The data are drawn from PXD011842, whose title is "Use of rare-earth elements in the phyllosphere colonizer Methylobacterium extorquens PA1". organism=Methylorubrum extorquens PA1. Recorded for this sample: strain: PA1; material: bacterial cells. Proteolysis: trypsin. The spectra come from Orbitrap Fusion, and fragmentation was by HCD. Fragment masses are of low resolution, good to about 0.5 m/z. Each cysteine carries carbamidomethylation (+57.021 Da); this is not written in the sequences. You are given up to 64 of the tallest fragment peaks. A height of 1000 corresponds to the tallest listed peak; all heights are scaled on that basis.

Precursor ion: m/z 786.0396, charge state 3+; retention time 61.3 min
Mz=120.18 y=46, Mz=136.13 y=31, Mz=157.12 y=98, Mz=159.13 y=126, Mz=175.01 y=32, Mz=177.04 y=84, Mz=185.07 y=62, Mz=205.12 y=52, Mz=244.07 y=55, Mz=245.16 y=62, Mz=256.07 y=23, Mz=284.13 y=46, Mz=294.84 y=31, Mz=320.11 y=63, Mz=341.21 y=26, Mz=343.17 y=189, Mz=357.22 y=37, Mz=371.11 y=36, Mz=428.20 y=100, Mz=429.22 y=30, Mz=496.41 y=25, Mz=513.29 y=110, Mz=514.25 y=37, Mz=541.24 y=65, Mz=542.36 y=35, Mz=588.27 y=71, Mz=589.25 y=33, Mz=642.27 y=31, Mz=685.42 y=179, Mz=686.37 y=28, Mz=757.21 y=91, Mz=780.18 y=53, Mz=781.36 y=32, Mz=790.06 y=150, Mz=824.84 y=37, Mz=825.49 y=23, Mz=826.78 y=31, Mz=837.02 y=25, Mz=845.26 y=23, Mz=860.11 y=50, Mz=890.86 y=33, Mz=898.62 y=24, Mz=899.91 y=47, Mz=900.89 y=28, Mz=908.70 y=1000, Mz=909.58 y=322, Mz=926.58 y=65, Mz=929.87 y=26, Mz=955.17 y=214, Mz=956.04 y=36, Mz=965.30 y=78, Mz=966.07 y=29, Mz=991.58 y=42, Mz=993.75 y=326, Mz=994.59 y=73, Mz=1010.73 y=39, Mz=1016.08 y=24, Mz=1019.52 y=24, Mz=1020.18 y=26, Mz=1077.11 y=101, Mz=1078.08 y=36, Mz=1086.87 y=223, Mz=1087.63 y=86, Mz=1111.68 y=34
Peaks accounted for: 825.49 is y8, 860.11 is y15++, 908.70 is y16++ +P, 993.75 is y18++ +GI, 1086.87 is y19++ +W, 185.07 is b2 +SP, 371.11 is b3 +W, 428.20 is b4 +G, 541.24 is b5 +I, 157.12 is a2, 343.17 is a3, 513.29 is a5, 757.21 is y20+++ or b13-H2O++, 136.13 is imm. Y, 159.13 is imm. W, 429.22 is b4 isotope
Peptide call: SPWGIPANYREMEGSGVNTYK
Match probability: 90%
Modifications: none
Molecular formula: C104H154N28O33S
Precursor error: +0.7 ppm
Matched intensity: 48%
Protein match: Catalase (katA, A0A1S1NVM4)
Organism: Methylorubrum extorquens
Order taken from the database: S1-P2, A7-E13, G14-K21